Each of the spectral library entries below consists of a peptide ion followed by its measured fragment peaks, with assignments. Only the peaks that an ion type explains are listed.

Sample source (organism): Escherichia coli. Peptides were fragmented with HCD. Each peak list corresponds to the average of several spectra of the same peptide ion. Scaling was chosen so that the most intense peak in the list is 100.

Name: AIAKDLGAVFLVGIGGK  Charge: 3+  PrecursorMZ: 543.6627
```
(120.081, 100.0) [immonium F]
(129.103, 28.9) [y1-H2O]
(130.087, 5.9) [y1-NH3]
(147.113, 11.4) [y1]
(157.134, 24.5) [a2]
(185.129, 12.6) [b2]
(186.124, 5.4) [y2-H2O]
(204.135, 9.4) [y2]
(244.130, 6.1) [y3-NH3]
(261.157, 43.9) [y3]
(357.177, 6.1) [internal-DLGA]
(374.241, 10.4) [y4]
(431.263, 53.9) [y5]
(499.289, 4.8) [b5]
(643.416, 34.6) [y7]
(669.393, 9.2) [b7]
(740.432, 35.4) [b8]
(790.484, 32.0) [y8]
(839.501, 32.3) [b9]
(986.569, 13.1) [b10]
```
Confidence: 99%

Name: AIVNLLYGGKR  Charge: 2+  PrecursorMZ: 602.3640
```
(84.082, 18.4) [immonium K-NH3]
(86.097, 100.0) [immonium L/I]
(136.076, 11.2) [immonium Y]
(157.134, 71.6) [a2]
(175.120, 23.9) [y1]
(185.129, 66.7) [b2]
(200.140, 12.1) [internal-NL-CO]
(214.119, 19.6) [internal-VN]
(228.135, 9.0) [internal-NL]
(284.198, 14.8) [b3]
(398.242, 11.9) [b4]
(417.259, 18.8) [y4]
(460.771, 9.8) [y8(2+)]
(510.307, 18.2) [y9(2+)]
(511.327, 9.8) [b5]
(580.323, 46.1) [y5]
(693.407, 52.2) [y6]
(806.494, 22.5) [y7]
(903.508, 8.2) [y8-NH3]
(920.535, 48.8) [y8]
(1019.603, 31.9) [y9]
```
Confidence: 99%